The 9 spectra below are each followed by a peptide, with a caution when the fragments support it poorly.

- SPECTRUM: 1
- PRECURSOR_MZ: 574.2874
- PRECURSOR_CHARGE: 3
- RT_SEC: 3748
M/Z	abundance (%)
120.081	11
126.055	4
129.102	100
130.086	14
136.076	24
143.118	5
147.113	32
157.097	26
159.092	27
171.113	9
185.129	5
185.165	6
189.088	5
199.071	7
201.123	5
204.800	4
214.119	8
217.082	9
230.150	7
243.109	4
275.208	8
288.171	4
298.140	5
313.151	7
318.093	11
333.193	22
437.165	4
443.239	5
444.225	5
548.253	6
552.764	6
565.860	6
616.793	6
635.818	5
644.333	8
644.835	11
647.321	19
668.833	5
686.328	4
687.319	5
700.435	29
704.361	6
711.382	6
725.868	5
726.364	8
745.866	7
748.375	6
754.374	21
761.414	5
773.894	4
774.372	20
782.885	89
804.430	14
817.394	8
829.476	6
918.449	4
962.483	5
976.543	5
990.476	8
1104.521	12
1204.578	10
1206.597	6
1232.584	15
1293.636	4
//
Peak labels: 147.11 y1; 333.19 y2; 817.39 y6; 918.45 y7; 644.33 y10(2+); 725.87 y11(2+); 754.37 y12(2+); 782.89 y13(2+); 157.10 b1; 214.12 b2; 548.25 b5; 130.09 y1-NH3; 443.24 y3-H2O; 444.23 y3-NH3; 635.82 y10-NH3(2+); 745.87 y12-NH3(2+); 774.37 y13-NH3(2+); 687.32 b6-NH3; 129.10 a1; 201.12 internal-VT; 243.11 internal-NQ; 136.08 Y immonium; 159.09 W immonium; 644.84 y10(2+) iso1; 726.36 y11(2+) iso1
Putative IDs:
1) [Carbamyl]-LGGYNRVTNQNQWK, probability 85%
Mods: carbamylation on the N-terminus; Explained intensity: 61%; Bonds covered: 9 of 13; Protein: AT-rich interactive domain-containing protein 4A isoform X2 (LOC113504862, A0A7E5WQX1); Order not shown by the fragments: R6-V7, N9-Q12

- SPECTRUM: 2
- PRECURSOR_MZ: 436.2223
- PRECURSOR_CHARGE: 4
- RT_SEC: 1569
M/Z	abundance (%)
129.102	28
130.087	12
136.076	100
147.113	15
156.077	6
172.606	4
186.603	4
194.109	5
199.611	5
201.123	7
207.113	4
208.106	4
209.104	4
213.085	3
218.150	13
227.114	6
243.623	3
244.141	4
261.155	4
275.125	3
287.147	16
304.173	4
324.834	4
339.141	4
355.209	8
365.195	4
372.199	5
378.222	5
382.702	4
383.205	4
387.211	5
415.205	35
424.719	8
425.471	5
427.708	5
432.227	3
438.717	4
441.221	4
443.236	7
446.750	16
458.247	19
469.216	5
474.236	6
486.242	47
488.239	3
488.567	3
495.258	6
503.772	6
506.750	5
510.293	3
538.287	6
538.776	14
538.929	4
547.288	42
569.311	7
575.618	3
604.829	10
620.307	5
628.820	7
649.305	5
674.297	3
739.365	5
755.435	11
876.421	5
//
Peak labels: 147.11 y1; 218.15 y2; 355.21 y3; 755.44 y6; 378.22 y6(2+); 446.75 y7(2+); 503.77 y8(2+); 547.29 y9(2+); 365.20 y9(3+); 628.82 y10(2+); 287.15 b2; 415.21 b3; 208.11 b3(2+); 486.24 b4; 243.62 b4(2+); 649.31 b5; 129.10 y1-H2O; 130.09 y1-NH3; 201.12 y2-NH3; 495.26 y8-NH3(2+); 538.29 y9-H2O(2+); 538.78 y9-NH3(2+); 620.31 y10-NH3(2+); 469.22 b4-NH3; 387.21 a3; 458.25 a4; 209.10 internal-HA; 339.14 internal-SNH; 136.08 Y immonium
Putative IDs:
1) [Carbamyl]-SRQAYSNHMRIHAK, probability 80%

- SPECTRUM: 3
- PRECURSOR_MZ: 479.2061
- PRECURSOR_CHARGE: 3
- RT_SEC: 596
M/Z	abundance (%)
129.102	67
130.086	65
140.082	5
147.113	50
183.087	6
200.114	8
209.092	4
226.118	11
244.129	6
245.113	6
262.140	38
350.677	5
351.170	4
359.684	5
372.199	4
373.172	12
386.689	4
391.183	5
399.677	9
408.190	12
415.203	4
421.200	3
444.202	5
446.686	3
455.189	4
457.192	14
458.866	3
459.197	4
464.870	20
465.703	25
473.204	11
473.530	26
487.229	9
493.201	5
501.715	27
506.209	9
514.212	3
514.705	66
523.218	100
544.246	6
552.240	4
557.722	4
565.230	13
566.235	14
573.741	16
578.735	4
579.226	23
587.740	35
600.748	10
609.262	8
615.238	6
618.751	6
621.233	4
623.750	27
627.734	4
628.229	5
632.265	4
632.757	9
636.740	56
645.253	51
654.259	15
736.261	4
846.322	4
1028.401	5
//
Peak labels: 147.11 y1; 262.14 y2; 391.18 y3; 506.21 y4; 621.23 y5; 736.26 y6; 446.69 y7(2+); 618.75 y10(2+); 200.11 b1; 415.20 b3; 544.25 b4; 350.68 b5(2+); 408.19 b6(2+); 465.70 b7(2+); 523.22 b8(2+); 587.74 b9(2+); 645.25 b10(2+); 129.10 y1-H2O; 130.09 y1-NH3; 244.13 y2-H2O; 245.11 y2-NH3; 373.17 y3-H2O; 399.68 b6-NH3(2+); 457.19 b7-NH3(2+); 1028.40 b8-NH3; 514.21 b8-H2O(2+); 514.71 b8-NH3(2+); 578.74 b9-H2O(2+); 579.23 b9-NH3(2+); 636.74 b10-NH3(2+); 473.20 parent-H2O(3+); 473.53 parent-NH3(3+)
Putative IDs:
1) [Carbamyl]-RNTERDDDEDK, probability 85%
Mods: carbamylation on the N-terminus; Explained intensity: 73%; Bonds covered: 9 of 10; Protein: Eukaryotic translation initiation factor 3 subunit C (LOC113503061, A0A7E5WK01); Order not shown by the fragments: N2-T3

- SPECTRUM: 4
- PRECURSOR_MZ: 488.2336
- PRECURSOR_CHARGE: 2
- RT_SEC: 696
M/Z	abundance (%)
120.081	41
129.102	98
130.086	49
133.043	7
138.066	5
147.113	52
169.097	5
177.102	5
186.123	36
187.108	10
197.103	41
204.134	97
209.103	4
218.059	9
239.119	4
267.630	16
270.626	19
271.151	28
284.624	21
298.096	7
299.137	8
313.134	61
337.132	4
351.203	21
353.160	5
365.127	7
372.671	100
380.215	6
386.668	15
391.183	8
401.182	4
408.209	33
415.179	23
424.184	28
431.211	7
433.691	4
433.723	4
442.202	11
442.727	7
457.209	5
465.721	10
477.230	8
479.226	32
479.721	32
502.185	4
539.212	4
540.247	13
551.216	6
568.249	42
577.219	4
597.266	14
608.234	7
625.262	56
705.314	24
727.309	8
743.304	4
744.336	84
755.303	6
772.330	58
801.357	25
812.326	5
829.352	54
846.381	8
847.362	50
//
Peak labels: 147.11 y1; 204.13 y2; 351.20 y3; 705.31 y6; 353.16 y6(2+); 431.21 y7(2+); 271.15 b2; 408.21 b3; 284.62 b4(2+); 625.26 b5; 313.13 b5(2+); 772.33 b6; 386.67 b6(2+); 829.35 b7; 415.18 b7(2+); 129.10 y1-H2O; 130.09 y1-NH3; 186.12 y2-H2O; 187.11 y2-NH3; 391.18 b3-NH3; 551.22 b4-NH3; 608.23 b5-NH3; 755.30 b6-NH3; 812.33 b7-NH3; 380.22 a3; 597.27 a5; 744.34 a6; 801.36 a7; 479.23 parent-H2O(2+); 479.72 parent-NH3(2+); 218.06 internal-C[Carbamidomethyl]G; 298.10 internal-HC[Carbamidomethyl]; 365.13 internal-C[Carbamidomethyl]GF; 502.19 internal-HC[Carbamidomethyl]GF; 120.08 F immonium; 133.04 C(cam) immonium
Putative IDs:
1) [Carbamidomethyl]-GRHC[Carbamidomethyl]GFGK, probability 90%
Mods: carbamidomethylation on the N-terminus and carbamidomethylation on C4; Explained intensity: 71%; Bonds covered: 7 of 7; Protein: Ribosomal protein L19 (LOC113496638, A0A7E5VTX2); Order not shown by the fragments: none

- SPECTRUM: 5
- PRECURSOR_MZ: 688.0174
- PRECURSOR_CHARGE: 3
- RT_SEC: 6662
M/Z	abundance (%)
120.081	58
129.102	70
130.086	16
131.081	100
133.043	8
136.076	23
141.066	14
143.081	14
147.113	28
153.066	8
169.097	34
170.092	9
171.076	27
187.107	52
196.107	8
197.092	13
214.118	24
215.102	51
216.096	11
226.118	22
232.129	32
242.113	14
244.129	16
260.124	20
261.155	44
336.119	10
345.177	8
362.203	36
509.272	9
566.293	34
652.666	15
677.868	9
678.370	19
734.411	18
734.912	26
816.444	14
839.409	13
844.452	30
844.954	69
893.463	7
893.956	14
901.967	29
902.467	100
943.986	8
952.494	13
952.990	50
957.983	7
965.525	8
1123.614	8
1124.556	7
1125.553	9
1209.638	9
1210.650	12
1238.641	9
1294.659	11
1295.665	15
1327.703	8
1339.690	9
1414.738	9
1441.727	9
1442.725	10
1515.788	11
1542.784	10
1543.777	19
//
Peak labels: 147.11 y1; 261.16 y2; 131.08 y2(2+); 362.20 y3; 509.27 y4; 566.29 y5; 839.41 y7; 677.87 y11(2+); 734.41 y12(2+); 844.45 y14(2+); 901.97 y15(2+); 952.49 y16(2+); 260.12 b2; 129.10 y1-H2O; 130.09 y1-NH3; 244.13 y2-NH3; 345.18 y3-NH3; 242.11 b2-H2O; 232.13 a2; 336.12 internal-DGY; 120.08 F immonium; 133.04 C(cam) immonium; 136.08 Y immonium; 734.91 y12(2+) iso1
Putative IDs:
1) [Carbamidomethyl]-TTDGYLLRVFC[Carbamidomethyl]IGFTNK, probability 85%
Mods: carbamidomethylation on the N-terminus and carbamidomethylation on C11; Explained intensity: 47%; Bonds covered: 11 of 16; Protein: Small ribosomal subunit protein eS1 (LOC113498677, A0A7E5W2S7); Order not shown by the fragments: G4-Y5, L7-F10, C11-I12

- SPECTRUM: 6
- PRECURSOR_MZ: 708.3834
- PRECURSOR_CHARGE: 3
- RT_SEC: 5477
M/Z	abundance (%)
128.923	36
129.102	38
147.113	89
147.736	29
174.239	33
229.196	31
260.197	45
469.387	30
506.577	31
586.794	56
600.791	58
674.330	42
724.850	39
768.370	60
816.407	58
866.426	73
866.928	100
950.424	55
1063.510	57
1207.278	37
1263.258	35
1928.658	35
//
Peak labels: 147.11 y1; 260.20 y2; 950.42 b7; 1063.51 b8; 600.79 b9(2+); 674.33 b10(2+); 724.85 b11(2+); 768.37 b12(2+); 129.10 y1-H2O; 816.41 b13-NH3(2+); 866.43 b14-H2O(2+); 866.93 b14-NH3(2+)
Putative IDs:
1) IFRC[Carbamidomethyl]VC[Carbamidomethyl]NLHFTSLTLIK via the M+1 peak, probability 99%
Mods: carbamidomethylation on C4 and carbamidomethylation on C6; Explained intensity: 67%; Bonds covered: 8 of 16; Protein: Zinc finger protein 521-like (LOC113508877, A0A7E5X3M9); Order not shown by the fragments: I1-N7, L13-L15

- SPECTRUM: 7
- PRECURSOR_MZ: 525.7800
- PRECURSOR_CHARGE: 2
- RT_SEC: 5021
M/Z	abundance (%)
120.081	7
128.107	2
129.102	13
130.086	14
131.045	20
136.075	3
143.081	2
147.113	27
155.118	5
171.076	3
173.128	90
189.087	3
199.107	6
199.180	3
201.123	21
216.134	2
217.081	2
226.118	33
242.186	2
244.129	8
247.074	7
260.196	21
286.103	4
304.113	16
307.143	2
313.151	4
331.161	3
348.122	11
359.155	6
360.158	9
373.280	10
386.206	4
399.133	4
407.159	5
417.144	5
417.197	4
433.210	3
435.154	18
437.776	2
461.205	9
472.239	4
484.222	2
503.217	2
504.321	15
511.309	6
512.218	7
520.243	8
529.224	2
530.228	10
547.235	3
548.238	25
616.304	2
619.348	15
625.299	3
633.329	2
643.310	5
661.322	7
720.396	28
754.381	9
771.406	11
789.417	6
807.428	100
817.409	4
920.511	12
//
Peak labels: 147.11 y1; 260.20 y2; 373.28 y3; 504.32 y4; 619.35 y5; 720.40 y6; 807.43 y7; 920.51 y8; 131.05 b1; 244.13 b2; 331.16 b3; 547.24 b5; 129.10 y1-H2O; 130.09 y1-NH3; 242.19 y2-H2O; 789.42 y7-H2O; 226.12 b2-H2O; 313.15 b3-H2O; 529.22 b5-H2O; 216.13 a2; 171.08 internal-ST-H2O; 173.13 internal-LS-CO; 189.09 internal-ST; 201.12 internal-LS; 217.08 internal-TD; 247.07 internal-DM; 286.10 internal-STD-H2O; 304.11 internal-STD; 348.12 internal-TDM; 360.16 internal-DML; 417.20 internal-LSTD; 435.15 internal-STDM; 461.21 internal-TDML
Putative IDs:
1) [Carbamyl]-SLSTDMLIK, probability 90%
Mods: carbamylation on the N-terminus; Explained intensity: 76%; Bonds covered: 8 of 8; Protein: Citrate synthase (LOC113496076, A0A7E5VS57); Order not shown by the fragments: none

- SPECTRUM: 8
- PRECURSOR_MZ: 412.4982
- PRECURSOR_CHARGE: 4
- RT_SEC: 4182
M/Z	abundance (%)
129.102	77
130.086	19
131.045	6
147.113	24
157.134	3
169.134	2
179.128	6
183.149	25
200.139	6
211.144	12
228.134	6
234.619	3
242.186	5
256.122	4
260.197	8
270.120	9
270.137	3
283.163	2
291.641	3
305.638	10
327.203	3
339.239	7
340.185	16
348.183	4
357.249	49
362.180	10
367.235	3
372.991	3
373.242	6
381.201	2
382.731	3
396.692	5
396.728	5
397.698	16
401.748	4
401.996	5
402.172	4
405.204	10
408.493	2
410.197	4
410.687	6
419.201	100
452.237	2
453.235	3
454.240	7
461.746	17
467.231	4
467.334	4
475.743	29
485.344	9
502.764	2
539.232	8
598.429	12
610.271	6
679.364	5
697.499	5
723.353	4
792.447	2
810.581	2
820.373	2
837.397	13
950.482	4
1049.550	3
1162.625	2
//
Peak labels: 147.11 y1; 260.20 y2; 357.25 y3; 179.13 y3(2+); 485.34 y4; 598.43 y5; 697.50 y6; 810.58 y7; 372.99 y13(4+); 402.17 b3; 539.23 b4; 270.12 b4(2+); 610.27 b5; 305.64 b5(2+); 723.35 b6; 362.18 b6(2+); 837.40 b7; 419.20 b7(2+); 950.48 b8; 475.74 b8(2+); 1049.55 b9; 1162.63 b10; 129.10 y1-H2O; 130.09 y1-NH3; 242.19 y2-H2O; 339.24 y3-H2O; 467.33 y4-H2O; 820.37 b7-NH3; 410.20 b7-H2O(2+); 410.69 b7-NH3(2+); 467.23 b8-NH3(2+); 131.05 a1; 183.15 internal-PI-CO; 200.14 internal-LN-CO; 211.14 internal-PI; 228.13 internal-LN; 327.20 internal-NLV; 381.20 internal-SRH; 452.24 internal-SRHA
Putative IDs:
1) [Carbamyl]-DSRHALNLVLKPIK, probability 85%
Mods: carbamylation on the N-terminus; Explained intensity: 79%; Bonds covered: 12 of 13; Protein: Uncharacterized protein LOC113494730 (LOC113494730, A0A7E5VL01); Order not shown by the fragments: S2-R3

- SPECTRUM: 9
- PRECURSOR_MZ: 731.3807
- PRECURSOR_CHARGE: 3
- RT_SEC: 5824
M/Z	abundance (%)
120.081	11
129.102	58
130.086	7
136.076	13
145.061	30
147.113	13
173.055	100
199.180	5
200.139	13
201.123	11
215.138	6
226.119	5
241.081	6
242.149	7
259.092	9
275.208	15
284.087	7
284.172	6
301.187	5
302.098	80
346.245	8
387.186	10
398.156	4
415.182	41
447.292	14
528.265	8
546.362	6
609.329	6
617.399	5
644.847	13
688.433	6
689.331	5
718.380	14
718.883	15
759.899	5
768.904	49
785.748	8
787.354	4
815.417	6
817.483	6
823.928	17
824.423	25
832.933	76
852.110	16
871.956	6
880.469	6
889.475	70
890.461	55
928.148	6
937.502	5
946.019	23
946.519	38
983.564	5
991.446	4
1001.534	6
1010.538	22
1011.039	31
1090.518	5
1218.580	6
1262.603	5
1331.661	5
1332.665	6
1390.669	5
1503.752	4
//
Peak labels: 147.11 y1; 275.21 y2; 346.25 y3; 447.29 y4; 546.36 y5; 617.40 y6; 688.43 y7; 817.48 y8; 609.33 y11(2+); 644.85 y12(2+); 718.38 y13(2+); 768.90 y14(2+); 832.93 y15(2+); 889.48 y16(2+); 946.02 y17(2+); 1010.54 y18(2+); 173.06 b1; 302.10 b2; 415.18 b3; 528.27 b4; 129.10 y1-H2O; 130.09 y1-NH3; 759.90 y14-H2O(2+); 823.93 y15-H2O(2+); 824.42 y15-NH3(2+); 880.47 y16-H2O(2+); 937.50 y17-NH3(2+); 1001.53 y18-H2O(2+); 284.09 b2-H2O; 145.06 a1; 387.19 a3; 200.14 internal-AK; 201.12 internal-VT; 242.15 internal-LQ; 301.19 internal-TAK; 120.08 F immonium; 718.88 y13(2+) iso1; 946.52 y17(2+) iso1; 1011.04 y18(2+) iso1
Putative IDs:
1) [Carbamyl]-EELLQTFAREDEAAVTAKK, probability 90%
Mods: carbamylation on the N-terminus; Explained intensity: 81%; Bonds covered: 16 of 18; Protein: Ribosomal protein L19 (LOC113496638, A0A7E5VTX2); Order not shown by the fragments: R9-D11

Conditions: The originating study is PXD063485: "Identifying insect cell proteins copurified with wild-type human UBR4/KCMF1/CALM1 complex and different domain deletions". The material is from Trichoplusia ni. Experimental condition: strain: High Five cells; material: purified recombinant human UBR4/KCMF1/CALM1 complex with copurified insect proteins; extract: HisTrap affinity and size-exclusion purification. The protein sample was treated with trypsin for digestion. The measurements used Orbitrap Exploris 480 as the mass spectrometer and HCD for fragmentation.